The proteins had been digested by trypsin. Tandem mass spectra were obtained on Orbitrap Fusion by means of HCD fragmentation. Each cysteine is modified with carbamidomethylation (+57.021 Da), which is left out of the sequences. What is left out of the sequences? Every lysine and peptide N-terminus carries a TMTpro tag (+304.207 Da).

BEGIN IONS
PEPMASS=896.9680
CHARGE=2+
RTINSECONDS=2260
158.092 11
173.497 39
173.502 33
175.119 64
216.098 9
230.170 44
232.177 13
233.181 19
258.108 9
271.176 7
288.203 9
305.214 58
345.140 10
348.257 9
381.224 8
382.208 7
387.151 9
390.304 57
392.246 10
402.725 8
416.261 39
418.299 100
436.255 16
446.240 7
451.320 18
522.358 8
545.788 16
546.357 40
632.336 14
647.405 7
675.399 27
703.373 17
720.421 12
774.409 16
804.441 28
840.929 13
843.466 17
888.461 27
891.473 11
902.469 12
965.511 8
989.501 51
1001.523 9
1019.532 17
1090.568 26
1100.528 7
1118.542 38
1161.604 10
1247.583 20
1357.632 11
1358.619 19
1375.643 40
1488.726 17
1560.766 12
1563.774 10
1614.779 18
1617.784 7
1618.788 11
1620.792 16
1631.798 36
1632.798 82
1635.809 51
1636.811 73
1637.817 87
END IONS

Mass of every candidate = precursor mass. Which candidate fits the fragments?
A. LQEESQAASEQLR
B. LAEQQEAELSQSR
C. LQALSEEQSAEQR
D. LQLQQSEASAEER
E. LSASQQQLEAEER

The answer is A, LQEESQAASEQLR.

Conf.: 0.99
Annotated peaks: y1-NH3 (158.09) | y1 (175.12) | internal-SQ (216.10) | internal-QE (258.11) | y2-NH3 (271.18) | y2 (288.20) | tag ion (305.21) | internal-ESQ (345.14) | internal-QEE (387.15) | a1 (390.30) | y3 (416.26) | b1 (418.30) | b2 (546.36) | y5 (632.34) | a3 (647.41) | b3 (675.40) | y6 (703.37) | y7 (774.41) | b4 (804.44) | precursor-NH3++ (888.46) | b5 (891.47) | y8 (902.47) | y9 (989.50) | b6-H2O (1001.52) | b6 (1019.53) | b7 (1090.57) | y10-H2O (1100.53) | y10 (1118.54) | b8 (1161.60) | y11 (1247.58) | y12-H2O (1357.63) | y12-NH3 (1358.62) | y12 (1375.64)